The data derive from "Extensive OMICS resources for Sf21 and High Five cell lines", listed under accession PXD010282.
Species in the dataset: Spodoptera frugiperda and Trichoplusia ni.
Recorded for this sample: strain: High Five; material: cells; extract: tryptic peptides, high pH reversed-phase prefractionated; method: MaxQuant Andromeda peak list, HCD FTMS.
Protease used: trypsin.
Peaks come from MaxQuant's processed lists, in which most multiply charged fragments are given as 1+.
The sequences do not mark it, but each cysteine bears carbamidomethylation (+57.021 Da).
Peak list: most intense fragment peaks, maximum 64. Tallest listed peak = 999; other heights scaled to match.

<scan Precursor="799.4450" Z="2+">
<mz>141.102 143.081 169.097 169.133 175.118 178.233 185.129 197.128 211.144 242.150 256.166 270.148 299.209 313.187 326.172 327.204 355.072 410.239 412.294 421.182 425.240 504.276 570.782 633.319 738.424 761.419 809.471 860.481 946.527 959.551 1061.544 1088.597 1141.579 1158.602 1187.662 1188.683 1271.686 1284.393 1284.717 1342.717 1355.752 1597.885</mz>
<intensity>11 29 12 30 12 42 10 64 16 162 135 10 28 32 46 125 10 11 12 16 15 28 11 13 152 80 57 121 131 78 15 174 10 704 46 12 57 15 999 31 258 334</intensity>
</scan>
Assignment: AALALPDHAPQLAGPR (confidence 0.99)
Modifications: none
Calculated mass: 1596.8736 Da
Error: +1.1 ppm
Matched intensity: 50%
Taxon: Trichoplusia ni
Annotation: 143.081 b2, 175.118 y1, 242.150 internal LAG, 256.166 b3, 299.209 a4, 313.187 internal QLA, 326.172 internal LPD, 327.204 b4, 410.239 internal APQL, 421.182 internal PDHA, 738.424 y7, 809.471 y8, 946.527 y9, 1061.544 y10, 1141.579 y11-NH3, 1158.602 y11, 1271.686 y12, 1342.717 y13, 1597.885 parent